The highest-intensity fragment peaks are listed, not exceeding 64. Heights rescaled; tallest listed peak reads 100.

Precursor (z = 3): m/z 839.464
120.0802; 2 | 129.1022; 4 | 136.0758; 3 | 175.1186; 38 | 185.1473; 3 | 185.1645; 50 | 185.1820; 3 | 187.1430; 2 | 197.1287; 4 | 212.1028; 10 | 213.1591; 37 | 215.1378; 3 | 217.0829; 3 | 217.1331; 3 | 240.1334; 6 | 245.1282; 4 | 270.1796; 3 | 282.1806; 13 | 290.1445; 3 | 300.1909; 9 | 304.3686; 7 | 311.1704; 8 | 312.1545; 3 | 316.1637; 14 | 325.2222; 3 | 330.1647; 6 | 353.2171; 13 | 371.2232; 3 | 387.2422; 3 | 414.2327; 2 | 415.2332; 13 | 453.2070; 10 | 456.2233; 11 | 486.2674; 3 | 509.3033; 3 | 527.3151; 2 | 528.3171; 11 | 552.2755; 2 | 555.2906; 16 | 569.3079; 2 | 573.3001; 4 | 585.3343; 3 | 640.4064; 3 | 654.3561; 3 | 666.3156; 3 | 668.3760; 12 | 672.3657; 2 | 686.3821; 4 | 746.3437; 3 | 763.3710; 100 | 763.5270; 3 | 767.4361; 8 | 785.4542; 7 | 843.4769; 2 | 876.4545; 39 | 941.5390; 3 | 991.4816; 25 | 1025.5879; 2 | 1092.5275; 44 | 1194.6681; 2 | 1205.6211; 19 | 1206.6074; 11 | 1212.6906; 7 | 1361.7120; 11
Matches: none found

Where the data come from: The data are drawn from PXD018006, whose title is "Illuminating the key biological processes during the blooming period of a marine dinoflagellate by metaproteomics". Sample species: Prorocentrum donghaiense. Experimental condition: material: cells (field phytoplankton); setting: coastal sea, dinoflagellate bloom area; extract: tryptic peptides, high-pH reversed-phase fraction. Peptides were produced with trypsin as the protease. The measurements used Q Exactive HF as the mass spectrometer and HCD for fragmentation.